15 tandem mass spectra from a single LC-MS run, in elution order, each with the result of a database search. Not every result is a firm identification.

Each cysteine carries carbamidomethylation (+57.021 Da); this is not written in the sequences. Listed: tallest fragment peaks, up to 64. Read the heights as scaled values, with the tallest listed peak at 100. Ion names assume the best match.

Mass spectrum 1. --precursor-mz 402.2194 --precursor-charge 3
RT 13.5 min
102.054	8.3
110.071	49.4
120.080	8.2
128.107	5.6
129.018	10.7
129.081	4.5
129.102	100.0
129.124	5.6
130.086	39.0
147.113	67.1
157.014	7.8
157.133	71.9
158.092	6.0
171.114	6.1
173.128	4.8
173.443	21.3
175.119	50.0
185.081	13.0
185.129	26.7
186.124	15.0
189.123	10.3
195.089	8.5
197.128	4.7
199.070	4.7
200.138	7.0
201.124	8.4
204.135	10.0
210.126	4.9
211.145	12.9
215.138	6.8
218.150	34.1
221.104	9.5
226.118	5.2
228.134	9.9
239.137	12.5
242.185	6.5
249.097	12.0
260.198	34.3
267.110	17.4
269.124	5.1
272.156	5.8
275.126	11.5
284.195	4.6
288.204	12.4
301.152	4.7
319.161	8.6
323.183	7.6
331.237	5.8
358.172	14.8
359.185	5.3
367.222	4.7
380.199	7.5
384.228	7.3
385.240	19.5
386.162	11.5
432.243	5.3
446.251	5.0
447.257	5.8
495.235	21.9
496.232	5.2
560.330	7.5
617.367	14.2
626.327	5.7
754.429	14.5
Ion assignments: immonium E at 102.054, immonium H at 110.071, y1-H2O at 129.102, y1-NH3 at 130.086, y1 at 147.113, a2 at 157.133, b2 at 185.129, b4++ at 226.118, y2-H2O at 242.185, y2 at 260.198, y5-NH3++ at 272.156, internal KGD at 301.152, internal HGK at 323.183, internal GKGD at 358.172, y4 at 432.243, y8++ at 446.251, y5 at 560.330, y6 at 617.367, y7 at 754.429
Proposed peptide: ALEHHGKGDLK
Conf.: 0.99
Close rivals: none
Precursor error: +0.3 ppm

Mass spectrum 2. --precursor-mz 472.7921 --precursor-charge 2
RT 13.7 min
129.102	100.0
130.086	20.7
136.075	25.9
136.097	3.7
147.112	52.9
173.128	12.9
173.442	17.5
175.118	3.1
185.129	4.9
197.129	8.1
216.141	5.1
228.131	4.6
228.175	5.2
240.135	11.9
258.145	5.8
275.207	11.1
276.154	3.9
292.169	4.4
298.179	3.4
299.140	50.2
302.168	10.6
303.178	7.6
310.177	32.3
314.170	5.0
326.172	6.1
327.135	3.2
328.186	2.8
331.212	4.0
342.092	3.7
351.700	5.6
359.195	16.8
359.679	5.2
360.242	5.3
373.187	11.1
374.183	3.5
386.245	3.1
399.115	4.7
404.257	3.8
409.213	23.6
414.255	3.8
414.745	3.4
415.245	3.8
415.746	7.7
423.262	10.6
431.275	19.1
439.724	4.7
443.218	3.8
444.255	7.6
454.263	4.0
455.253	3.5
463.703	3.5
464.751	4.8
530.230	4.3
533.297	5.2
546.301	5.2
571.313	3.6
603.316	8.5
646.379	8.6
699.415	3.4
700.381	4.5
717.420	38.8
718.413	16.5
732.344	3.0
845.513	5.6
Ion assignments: y1-H2O at 129.102, y1-NH3 at 130.086, y1 at 147.112, b2 at 228.175, y4-H2O++ at 258.145, y2 at 275.207, y3-H2O at 386.245, y3 at 404.257, y7-H2O++ at 414.255, y7-NH3++ at 414.745, y7++ at 423.262, internal ALEE at 443.218, y4 at 533.297, y5 at 646.379, y6-H2O at 699.415, y6-NH3 at 700.381, y6 at 717.420, y7 at 845.513
Proposed peptide: VKALEEKK
Conf.: 0.98
Close rivals: none
Precursor error: -0.6 ppm

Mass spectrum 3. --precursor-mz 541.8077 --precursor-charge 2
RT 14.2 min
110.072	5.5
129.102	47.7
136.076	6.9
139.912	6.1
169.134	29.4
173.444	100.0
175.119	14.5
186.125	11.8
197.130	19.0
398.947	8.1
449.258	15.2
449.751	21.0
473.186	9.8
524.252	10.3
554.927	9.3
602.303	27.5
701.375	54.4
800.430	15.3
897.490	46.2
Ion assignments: y1 at 175.119, b2 at 186.125, y5 at 602.303, y6 at 701.375, y7 at 800.430, y8 at 897.490
Proposed peptide: GKPVVAQNNR
Conf.: 0.95
Close rivals: none
Precursor error: +1.5 ppm

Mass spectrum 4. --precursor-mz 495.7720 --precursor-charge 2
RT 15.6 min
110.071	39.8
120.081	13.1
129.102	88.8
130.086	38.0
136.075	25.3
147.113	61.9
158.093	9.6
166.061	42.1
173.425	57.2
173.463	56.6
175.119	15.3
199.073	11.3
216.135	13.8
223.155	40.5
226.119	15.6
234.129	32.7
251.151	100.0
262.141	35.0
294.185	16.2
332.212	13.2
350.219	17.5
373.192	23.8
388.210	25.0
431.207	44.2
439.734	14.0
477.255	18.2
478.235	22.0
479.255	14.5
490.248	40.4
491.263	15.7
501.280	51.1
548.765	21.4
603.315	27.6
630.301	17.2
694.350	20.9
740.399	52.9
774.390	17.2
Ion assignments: immonium H at 110.071, y1-H2O at 129.102, y1-NH3 at 130.086, y1 at 147.113, a2 at 223.155, b2 at 251.151, y2 at 262.141, internal HLV at 350.219, b3 at 388.210, y4 at 490.248, y6 at 740.399
Proposed peptide: LHHLVEDK
Conf.: 0.80
Close rivals: anything else (confidence 0.20)

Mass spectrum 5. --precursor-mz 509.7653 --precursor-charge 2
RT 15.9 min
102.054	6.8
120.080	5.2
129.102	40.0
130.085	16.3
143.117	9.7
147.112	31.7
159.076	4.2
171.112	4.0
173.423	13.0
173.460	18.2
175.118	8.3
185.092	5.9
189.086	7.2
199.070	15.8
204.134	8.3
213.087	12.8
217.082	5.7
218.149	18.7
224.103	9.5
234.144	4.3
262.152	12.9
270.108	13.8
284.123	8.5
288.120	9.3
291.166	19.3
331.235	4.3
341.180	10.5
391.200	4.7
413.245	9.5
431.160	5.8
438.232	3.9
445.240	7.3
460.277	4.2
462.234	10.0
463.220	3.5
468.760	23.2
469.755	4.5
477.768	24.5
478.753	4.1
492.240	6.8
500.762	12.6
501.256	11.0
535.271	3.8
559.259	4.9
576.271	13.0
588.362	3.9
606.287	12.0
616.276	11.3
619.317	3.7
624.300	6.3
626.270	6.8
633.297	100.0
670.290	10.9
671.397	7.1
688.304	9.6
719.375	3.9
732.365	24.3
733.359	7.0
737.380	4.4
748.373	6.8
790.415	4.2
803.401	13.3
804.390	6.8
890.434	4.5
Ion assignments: immonium E at 102.054, y1-H2O at 129.102, y1-NH3 at 130.085, y1 at 147.112, y3 at 331.235, y4 at 460.277, prec-H2O++ at 500.762, prec-NH3++ at 501.256, b4 at 559.259, b5-H2O at 670.290, b5 at 688.304, y7 at 890.434
Proposed peptide: KDWEEAIK
Conf.: 0.50
Close rivals: anything else (confidence 0.50)

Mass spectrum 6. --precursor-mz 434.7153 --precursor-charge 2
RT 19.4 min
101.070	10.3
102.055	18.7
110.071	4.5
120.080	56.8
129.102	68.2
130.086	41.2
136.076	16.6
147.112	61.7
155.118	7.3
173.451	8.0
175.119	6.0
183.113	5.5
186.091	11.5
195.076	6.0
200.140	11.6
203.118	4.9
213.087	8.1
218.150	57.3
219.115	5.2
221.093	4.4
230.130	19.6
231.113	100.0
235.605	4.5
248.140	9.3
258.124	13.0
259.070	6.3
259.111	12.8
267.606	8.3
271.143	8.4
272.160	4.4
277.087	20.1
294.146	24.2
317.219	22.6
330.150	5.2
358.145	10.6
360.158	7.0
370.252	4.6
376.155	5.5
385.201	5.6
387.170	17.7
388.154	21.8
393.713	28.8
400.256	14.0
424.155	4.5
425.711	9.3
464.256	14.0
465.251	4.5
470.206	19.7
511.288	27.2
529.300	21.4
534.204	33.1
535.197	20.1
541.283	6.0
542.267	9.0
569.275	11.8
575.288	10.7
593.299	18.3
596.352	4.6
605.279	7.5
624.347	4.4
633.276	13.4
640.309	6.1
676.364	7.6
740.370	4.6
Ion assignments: a1 at 101.070, immonium E at 102.055, immonium F at 120.080, y1-H2O at 129.102, y1-NH3 at 130.086, y1 at 147.112, y2-H2O at 200.140, y2 at 218.150, a2 at 248.140, b2-H2O at 258.124, b2-NH3 at 259.111, internal EM[Oxidation] at 277.087, y3 at 317.219, internal EM[Oxidation]V-H2O at 358.145, internal EM[Oxidation]V at 376.155, b3-H2O at 387.170, b3-NH3 at 388.154, y4-CH4SO at 400.256, internal FEM[Oxidation] at 424.155, prec-H2O++ at 425.711, y4 at 464.256, y5-CH4SO at 529.300, b4-H2O at 534.204, y5-H2O at 575.288, y5 at 593.299, b5-H2O at 633.276, y6 at 740.370
Proposed peptide: QFEM[Oxidation]VAK
Conf.: 0.98
Close rivals: none
Precursor error: +0.0 ppm

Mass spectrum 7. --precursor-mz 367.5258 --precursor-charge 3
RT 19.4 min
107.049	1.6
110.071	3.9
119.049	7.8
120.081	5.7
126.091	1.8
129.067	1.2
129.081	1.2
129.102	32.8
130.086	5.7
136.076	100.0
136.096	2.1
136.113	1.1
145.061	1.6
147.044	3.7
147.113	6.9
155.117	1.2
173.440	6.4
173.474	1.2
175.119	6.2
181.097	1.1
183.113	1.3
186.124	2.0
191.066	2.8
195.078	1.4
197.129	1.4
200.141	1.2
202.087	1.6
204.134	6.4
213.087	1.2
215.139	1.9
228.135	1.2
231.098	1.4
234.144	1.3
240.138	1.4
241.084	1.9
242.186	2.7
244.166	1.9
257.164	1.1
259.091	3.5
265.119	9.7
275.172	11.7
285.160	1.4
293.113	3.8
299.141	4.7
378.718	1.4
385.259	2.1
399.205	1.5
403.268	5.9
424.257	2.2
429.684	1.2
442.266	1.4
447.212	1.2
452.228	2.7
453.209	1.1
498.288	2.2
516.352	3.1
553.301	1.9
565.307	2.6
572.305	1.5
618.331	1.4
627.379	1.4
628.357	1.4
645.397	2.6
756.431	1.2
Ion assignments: internal AG at 129.067, y1-H2O at 129.102, y1-NH3 at 130.086, immonium Y at 136.076, y1 at 147.113, y2-H2O at 186.124, internal KA at 200.141, y2 at 204.134, internal EE-CO at 231.098, internal EE-H2O at 241.084, internal IK at 242.186, y3-H2O at 257.164, internal EE at 259.091, internal YE-CO at 265.119, y3 at 275.172, internal YE at 293.113, a2 at 299.141, y7-H2O++ at 378.718, y4-H2O at 385.259, y4 at 403.268, internal EIKA at 442.266, y5 at 516.352, y6-H2O at 627.379, y6 at 645.397, y7-H2O at 756.431
Proposed peptide: YYEEIKAGK
Conf.: 0.98
Close rivals: none
Precursor error: +0.5 ppm

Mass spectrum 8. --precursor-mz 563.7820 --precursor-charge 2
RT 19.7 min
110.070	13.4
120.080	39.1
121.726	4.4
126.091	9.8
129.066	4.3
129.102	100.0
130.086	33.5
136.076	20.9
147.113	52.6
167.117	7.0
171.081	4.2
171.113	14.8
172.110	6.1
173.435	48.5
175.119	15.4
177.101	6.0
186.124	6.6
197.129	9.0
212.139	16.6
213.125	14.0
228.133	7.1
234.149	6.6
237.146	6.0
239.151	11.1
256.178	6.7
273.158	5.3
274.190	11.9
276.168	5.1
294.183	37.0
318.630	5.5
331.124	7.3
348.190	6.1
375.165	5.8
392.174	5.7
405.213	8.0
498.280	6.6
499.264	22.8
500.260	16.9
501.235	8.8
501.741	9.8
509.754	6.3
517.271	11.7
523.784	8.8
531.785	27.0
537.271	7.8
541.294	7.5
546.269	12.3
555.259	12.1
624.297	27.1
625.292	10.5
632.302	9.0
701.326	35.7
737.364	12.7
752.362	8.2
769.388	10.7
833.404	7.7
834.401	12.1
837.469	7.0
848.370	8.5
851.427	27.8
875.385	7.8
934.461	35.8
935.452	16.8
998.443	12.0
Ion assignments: immonium F at 120.080, y1-H2O at 129.102, y1-NH3 at 130.086, y1 at 147.113, b2-CH4SO at 212.139, y2 at 294.183, internal SNE at 331.124, y3-H2O at 405.213, prec-CH4SO++ at 531.785, y4 at 537.271, prec-NH3++ at 555.259, y5 at 624.297, b7-CH4SO at 769.388, y7-H2O at 833.404, y7-NH3 at 834.401, y7 at 851.427, y8-CH4SO at 934.461, y8 at 998.443
Proposed peptide: KM[Oxidation]NLSNEFK
Conf.: 0.95
Close rivals: none
Precursor error: +0.5 ppm

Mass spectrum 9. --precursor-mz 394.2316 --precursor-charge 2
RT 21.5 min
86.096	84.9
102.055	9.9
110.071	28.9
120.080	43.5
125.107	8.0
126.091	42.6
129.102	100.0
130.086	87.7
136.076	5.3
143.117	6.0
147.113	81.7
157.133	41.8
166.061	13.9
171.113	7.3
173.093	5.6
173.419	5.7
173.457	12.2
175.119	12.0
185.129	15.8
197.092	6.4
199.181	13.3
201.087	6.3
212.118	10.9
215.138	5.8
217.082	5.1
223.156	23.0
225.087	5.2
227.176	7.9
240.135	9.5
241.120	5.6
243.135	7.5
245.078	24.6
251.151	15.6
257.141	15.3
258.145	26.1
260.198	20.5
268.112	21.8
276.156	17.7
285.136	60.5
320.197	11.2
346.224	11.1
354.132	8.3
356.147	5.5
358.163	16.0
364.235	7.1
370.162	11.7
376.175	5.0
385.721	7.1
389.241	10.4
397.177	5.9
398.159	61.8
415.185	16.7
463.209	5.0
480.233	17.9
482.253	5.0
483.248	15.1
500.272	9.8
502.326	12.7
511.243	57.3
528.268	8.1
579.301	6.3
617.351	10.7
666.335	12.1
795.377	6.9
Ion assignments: immonium L/I at 86.096, immonium E at 102.055, y1-H2O at 129.102, y1-NH3 at 130.086, a2 at 143.117, y1 at 147.113, b2 at 171.113, y2-H2O at 258.145, y2 at 276.156, prec-NH3++ at 385.721, y3 at 389.241, y4-H2O at 500.272, y5 at 617.351
Proposed peptide: LGVEIEK
Conf.: 0.35
Close rivals: IGDEIIK (confidence 0.25); anything else (confidence 0.40)

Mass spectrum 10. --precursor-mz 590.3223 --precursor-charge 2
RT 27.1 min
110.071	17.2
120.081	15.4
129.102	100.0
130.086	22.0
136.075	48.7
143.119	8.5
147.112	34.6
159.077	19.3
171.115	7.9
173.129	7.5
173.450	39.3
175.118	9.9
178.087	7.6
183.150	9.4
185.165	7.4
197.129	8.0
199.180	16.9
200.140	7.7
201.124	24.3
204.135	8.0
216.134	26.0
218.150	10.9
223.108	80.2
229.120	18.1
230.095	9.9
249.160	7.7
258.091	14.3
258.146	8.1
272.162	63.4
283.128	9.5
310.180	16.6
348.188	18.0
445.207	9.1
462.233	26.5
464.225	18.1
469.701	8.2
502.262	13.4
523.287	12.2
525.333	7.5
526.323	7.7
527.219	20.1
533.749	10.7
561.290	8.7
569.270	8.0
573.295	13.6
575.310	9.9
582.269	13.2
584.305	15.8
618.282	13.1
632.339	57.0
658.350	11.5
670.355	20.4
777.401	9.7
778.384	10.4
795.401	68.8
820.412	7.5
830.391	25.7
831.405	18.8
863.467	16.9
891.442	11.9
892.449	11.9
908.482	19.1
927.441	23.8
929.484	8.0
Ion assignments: y1-H2O at 129.102, y1-NH3 at 130.086, immonium Y at 136.075, y1 at 147.112, b2 at 159.077, y2 at 204.135, b3 at 272.162, y4 at 348.188, y5-NH3 at 445.207, y5 at 462.233, y6 at 575.310, y7 at 632.339, y8-H2O at 777.401, y8-NH3 at 778.384, y8 at 795.401, y9 at 908.482
Proposed peptide: TGLIYGINGSGK
Conf.: 0.99
Close rivals: none
Precursor error: +0.4 ppm

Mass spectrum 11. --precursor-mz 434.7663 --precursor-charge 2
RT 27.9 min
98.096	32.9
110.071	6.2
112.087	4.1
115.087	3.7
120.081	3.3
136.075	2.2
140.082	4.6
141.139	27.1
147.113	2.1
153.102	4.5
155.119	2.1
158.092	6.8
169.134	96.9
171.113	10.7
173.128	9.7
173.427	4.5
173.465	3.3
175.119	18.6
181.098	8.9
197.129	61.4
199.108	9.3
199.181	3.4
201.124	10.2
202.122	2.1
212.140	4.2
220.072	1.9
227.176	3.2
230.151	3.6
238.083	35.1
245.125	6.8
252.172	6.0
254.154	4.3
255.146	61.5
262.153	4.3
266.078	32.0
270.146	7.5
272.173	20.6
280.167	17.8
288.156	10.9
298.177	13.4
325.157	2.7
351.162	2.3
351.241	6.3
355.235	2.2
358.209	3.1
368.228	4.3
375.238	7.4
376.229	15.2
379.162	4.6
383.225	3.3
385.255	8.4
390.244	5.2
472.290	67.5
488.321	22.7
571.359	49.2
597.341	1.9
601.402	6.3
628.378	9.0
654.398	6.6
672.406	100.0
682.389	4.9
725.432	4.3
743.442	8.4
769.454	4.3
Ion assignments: no assignments
Proposed peptide: unassigned

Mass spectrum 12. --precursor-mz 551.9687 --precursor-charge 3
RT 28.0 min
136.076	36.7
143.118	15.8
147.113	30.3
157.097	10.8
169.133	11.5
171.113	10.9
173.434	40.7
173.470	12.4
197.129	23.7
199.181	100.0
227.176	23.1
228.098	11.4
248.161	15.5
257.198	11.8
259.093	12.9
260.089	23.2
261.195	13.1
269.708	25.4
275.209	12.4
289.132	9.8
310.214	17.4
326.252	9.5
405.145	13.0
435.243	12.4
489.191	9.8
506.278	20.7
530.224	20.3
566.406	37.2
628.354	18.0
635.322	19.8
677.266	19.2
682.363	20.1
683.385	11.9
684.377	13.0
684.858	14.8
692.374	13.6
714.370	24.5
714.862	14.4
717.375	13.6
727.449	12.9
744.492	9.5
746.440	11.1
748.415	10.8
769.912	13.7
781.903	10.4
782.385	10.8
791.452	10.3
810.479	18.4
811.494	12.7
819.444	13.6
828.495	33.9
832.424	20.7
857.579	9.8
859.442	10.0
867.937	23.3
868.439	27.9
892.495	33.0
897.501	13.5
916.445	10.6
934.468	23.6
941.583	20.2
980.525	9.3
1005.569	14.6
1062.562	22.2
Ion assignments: immonium Y at 136.076, y1 at 147.113, a2 at 199.181, b2 at 227.176, internal DGS at 260.089, y12-CH4SO++ at 682.363, y5 at 692.374, y12++ at 714.370, y6-CH4SO at 727.449, y6 at 791.452, y7-CH4SO at 828.495, y7 at 892.495, y8-CH4SO at 941.583, y8 at 1005.569
Proposed peptide: LIDGSYLTVM[Oxidation]RLEK
Conf.: 0.70
Close rivals: anything else (confidence 0.30)

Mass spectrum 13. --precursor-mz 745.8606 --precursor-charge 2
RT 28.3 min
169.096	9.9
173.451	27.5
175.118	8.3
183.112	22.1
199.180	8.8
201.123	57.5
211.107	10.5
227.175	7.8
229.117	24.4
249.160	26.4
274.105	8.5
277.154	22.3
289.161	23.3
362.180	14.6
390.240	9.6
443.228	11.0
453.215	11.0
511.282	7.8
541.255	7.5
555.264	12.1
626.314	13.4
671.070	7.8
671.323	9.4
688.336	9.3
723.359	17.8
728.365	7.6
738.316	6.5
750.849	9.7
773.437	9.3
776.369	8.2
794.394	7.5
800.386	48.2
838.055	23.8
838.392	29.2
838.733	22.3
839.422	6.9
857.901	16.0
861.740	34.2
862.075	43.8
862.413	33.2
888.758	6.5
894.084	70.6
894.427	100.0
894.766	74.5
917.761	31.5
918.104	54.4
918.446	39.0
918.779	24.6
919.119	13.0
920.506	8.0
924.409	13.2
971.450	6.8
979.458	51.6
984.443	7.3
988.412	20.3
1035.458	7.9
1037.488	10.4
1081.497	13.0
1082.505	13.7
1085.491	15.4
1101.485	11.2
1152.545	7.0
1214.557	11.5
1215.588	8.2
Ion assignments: no assignments
Proposed peptide: unassigned

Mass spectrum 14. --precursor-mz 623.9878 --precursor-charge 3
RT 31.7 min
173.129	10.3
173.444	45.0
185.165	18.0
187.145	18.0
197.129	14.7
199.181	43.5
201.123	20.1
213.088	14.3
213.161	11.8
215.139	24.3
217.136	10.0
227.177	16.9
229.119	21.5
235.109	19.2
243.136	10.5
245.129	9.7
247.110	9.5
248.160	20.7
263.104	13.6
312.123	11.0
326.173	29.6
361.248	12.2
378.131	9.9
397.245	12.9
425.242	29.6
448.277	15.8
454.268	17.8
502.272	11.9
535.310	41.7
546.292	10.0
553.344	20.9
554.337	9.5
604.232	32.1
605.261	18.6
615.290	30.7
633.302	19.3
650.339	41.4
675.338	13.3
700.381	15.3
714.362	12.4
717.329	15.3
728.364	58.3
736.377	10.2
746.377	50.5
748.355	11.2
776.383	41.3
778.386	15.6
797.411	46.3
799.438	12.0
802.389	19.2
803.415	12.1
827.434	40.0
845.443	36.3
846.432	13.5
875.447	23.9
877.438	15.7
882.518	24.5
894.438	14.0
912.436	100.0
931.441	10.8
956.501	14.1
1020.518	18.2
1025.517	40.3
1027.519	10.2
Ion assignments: y2 at 248.160, internal PDI at 326.173, y3 at 361.248, internal DFD at 378.131, internal PDIV at 425.242, y4 at 448.277, internal KPDI at 454.268, y5 at 535.310, y6-NH3 at 633.302, y6 at 650.339, b6-H2O at 728.364, b6 at 746.377, y7 at 797.411, b7-H2O at 827.434, b7 at 845.443, y8 at 912.436, y9 at 1025.517
Proposed peptide: EYKPDIVIDFDSSLTK
Conf.: 0.99
Close rivals: none
Precursor error: +0.4 ppm

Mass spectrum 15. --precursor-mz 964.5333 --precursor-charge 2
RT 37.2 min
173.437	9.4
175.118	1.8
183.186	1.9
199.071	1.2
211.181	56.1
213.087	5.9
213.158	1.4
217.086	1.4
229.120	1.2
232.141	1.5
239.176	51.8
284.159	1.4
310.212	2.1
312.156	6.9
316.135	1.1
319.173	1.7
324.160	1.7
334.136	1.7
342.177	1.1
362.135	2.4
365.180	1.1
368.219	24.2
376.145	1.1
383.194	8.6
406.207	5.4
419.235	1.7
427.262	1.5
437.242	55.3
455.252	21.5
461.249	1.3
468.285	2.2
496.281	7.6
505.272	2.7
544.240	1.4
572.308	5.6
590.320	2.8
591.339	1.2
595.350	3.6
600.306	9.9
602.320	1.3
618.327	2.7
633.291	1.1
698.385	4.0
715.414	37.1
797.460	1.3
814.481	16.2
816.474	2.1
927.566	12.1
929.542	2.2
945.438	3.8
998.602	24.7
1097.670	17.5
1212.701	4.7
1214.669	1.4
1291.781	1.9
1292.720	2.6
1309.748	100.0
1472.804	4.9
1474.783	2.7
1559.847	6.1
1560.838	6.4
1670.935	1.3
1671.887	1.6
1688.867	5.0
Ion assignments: y1 at 175.118, internal PD at 213.087, b2 at 213.158, internal VE at 229.120, y2 at 232.141, internal IVP at 310.212, internal PDV at 312.156, y3 at 319.173, internal PDVA at 383.194, y4 at 406.207, internal PDVAI at 496.281, y5 at 505.272, internal PDVAIV at 595.350, y7-NH3 at 698.385, y7 at 715.414, y8-NH3 at 797.460, y8 at 814.481, y9 at 927.566, y10 at 998.602, y11 at 1097.670, y12 at 1212.701, y13-NH3 at 1292.720, y13 at 1309.748, y14 at 1472.804
Proposed peptide: LVENYPDVAIVPIVSSGR
Conf.: 0.99
Close rivals: none
Precursor error: +5.5 ppm

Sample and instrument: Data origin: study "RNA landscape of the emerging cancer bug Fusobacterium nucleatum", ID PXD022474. The sample originates from Fusobacterium nucleatum subsp. nucleatum ATCC 23726. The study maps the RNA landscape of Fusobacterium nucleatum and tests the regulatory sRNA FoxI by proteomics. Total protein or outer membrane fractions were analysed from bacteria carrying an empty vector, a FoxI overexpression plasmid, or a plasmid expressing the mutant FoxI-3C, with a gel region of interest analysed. Proteins alkylated, acetone precipitated and trypsin digested; peptides desalted and analysed by nano LC-MS/MS on an Orbitrap Fusion with PicoView ion source. Sample details: strain: ATCC 23726. Proteolysis was carried out with trypsin. Instrument and fragmentation method: Orbitrap Fusion, HCD.